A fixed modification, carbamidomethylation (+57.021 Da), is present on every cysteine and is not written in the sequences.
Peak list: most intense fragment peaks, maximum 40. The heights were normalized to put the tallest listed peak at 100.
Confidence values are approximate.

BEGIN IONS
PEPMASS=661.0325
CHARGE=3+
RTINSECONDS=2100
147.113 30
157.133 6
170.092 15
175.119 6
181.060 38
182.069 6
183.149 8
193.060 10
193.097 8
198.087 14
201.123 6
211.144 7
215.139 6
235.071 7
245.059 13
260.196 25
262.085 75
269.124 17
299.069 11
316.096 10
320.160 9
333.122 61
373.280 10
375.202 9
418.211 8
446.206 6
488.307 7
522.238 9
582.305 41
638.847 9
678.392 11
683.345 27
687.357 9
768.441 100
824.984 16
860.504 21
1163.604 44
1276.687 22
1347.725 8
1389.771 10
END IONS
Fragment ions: 147.11 -> y1+, 260.20 -> y2+, 373.28 -> y3+, 488.31 -> y4+, 768.44 -> y13++, 824.98 -> y14++, 860.50 -> y15++, 262.09 -> b2+, 333.12 -> b3+, 446.21 -> b4+, 198.09 -> b2-CH4SO+, 245.06 -> b2-NH3+, 269.12 -> b3-CH4SO+, 316.10 -> b3-NH3+, 418.21 -> a4+, 183.15 -> internal-IP-CO, 211.14 -> internal-IP, 678.39 -> internal-PLVRPD
Match: NM(ox)AIPLVRPDQIEDIIK, probability 0.90
Modified residues: oxidation on M2 | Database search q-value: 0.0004 | Source protein: Glutamine synthetase (glnA, O27612) | Protein positions: 33-49 | Measured neutral mass: 1980.076 Da

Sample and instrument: Sample conditions: organism: SEM1b microbial consortium (Ruminiclostridium thermocellum, Coprothermobacter proteolyticus, Methanothermobacter thermautotrophicus and others); material: cells from culture; medium: spruce cellulose medium; time: 18 h. Proteolysis was carried out with trypsin. The peptide ions were fragmented by HCD; the mass spectrometer was Q Exactive.